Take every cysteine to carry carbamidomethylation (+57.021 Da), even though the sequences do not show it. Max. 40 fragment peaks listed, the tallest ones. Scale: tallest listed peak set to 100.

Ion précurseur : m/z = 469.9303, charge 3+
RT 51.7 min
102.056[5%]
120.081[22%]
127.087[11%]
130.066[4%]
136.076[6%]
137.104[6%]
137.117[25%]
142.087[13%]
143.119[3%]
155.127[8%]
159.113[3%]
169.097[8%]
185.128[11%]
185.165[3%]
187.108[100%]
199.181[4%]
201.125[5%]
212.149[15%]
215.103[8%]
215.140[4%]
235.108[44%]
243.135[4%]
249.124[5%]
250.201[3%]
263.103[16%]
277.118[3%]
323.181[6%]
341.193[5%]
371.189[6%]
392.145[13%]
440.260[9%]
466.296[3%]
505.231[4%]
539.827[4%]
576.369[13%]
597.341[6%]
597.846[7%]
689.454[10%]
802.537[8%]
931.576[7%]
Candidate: DVDFELIK(+8.01)VEGK(+8.01) [confident, 99%]
Modified residues: a heavy SILAC label on K8 and a heavy SILAC label on K12 | Precursor error: +4.5 ppm | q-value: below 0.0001 | Source protein: T-complex protein 1 subunit epsilon (CCT5, P48643) | Residues: 203-214 | Order not fixed by the main ion series: D1-V2
Fragment matches: 155.127 y1, 212.149 y2, 341.193 y3, 440.260 y4, 576.369 y5, 689.454 y6, 802.537 y7, 931.576 y8, 466.296 y8^2, 539.827 y9^2, 597.341 y10^2, 215.103 b2, 137.117 y1-H2O, 323.181 y3-H2O, 187.108 a2, 215.140 int(EL-CO), 235.108 int(DF-CO), 243.135 int(EL), 249.124 int(FE-CO), 250.201 int(IK(+8.01)), 263.103 int(DF), 277.118 int(FE), 392.145 int(DFE), 505.231 int(DFEL), 102.056 immonium E, 120.081 immonium F, 597.846 y10^2+i

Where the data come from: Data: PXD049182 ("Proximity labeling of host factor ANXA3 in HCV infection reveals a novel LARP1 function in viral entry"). Peptides were generated by digestion with trypsin. Instrument: Q Exactive (fragmentation by HCD).